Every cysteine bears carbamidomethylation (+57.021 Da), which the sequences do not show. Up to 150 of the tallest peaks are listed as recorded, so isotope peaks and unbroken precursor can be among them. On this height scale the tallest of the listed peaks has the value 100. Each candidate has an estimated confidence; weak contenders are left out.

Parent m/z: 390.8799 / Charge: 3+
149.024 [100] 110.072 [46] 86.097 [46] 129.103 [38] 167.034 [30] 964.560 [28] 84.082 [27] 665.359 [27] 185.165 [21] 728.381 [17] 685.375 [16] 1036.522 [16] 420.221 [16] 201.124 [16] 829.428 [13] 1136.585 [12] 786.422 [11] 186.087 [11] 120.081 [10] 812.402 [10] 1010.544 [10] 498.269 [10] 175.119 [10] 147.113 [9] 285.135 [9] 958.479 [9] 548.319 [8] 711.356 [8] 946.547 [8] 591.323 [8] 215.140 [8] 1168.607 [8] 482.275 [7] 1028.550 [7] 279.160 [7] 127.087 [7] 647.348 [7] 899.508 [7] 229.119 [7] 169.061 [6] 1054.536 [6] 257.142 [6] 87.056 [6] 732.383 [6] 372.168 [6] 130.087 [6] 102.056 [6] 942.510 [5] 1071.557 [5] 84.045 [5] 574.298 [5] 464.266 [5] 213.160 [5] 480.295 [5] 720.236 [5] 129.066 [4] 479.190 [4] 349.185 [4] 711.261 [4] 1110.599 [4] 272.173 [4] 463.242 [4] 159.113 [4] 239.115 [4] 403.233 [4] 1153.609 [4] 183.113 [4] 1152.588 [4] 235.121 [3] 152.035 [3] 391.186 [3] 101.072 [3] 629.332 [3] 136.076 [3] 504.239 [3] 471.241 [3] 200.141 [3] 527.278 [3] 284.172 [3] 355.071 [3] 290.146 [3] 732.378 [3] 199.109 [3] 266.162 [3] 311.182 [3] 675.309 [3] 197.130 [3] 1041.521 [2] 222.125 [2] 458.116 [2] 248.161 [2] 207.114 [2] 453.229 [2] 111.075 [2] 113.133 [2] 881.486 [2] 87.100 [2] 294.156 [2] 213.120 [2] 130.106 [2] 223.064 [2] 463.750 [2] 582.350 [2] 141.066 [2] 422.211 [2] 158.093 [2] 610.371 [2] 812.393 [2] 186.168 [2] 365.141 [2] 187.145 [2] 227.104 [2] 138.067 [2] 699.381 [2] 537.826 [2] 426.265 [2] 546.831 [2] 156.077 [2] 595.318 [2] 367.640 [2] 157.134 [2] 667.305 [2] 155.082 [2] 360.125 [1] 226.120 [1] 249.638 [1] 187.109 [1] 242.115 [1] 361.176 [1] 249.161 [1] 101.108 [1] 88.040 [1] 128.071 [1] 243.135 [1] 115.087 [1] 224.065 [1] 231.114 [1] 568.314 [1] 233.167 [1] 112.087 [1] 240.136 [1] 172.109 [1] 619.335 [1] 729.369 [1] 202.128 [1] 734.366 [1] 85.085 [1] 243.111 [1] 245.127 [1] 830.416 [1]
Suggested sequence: VEITHK(+43.01)ASSR
Assignment confidence: 90%
PTMs: carbamylation on K6; Elemental formula: C48H83N17O17; Calculated monoisotopic mass: 1169.6153 Da; Intensity explained: 26%; Cleavages seen: 8 of 9; Precursor neutral mass: 1169.618 Da; Order not fixed by the main ion series: none
Matched peaks:
y1 +R 175.119
y3 +SS 349.185
y4 +A 420.221
y5 +K(+43.01) 591.323
y6 +H 728.381
y7 +T 829.428
y8 +I 942.510
y9 +E 1071.557
b2 +VE 229.119
y1-NH3 158.093
y2-NH3 245.127
y5-NH3 574.298
y6-NH3 711.356
y7-NH3 812.402
y9-NH3 1054.536
y9-H2O++ 527.278
a2 201.124
immonium E-H2O 84.045
immonium L/I 86.097
immonium E 102.056
immonium H 110.072
immonium R-NH3 112.087
immonium L/I isotope 87.100
immonium H isotope 111.075
a2 isotope 202.128

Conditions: Material from Enterobacter cloacae was analysed. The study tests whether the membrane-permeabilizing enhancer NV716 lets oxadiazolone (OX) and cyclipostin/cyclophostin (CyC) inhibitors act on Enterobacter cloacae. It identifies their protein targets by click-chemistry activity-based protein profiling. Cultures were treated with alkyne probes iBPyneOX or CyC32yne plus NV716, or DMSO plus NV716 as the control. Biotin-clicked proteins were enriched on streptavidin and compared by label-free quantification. Experimental condition: strain: ATCC 23355; material: cell lysate; extract: streptavidin enrichment of click-labelled proteins. Protein digestion was performed with trypsin. These spectra were measured on Q Exactive Plus. Where isotope peaks gave a fragment's charge, it was converted to its singly charged m/z.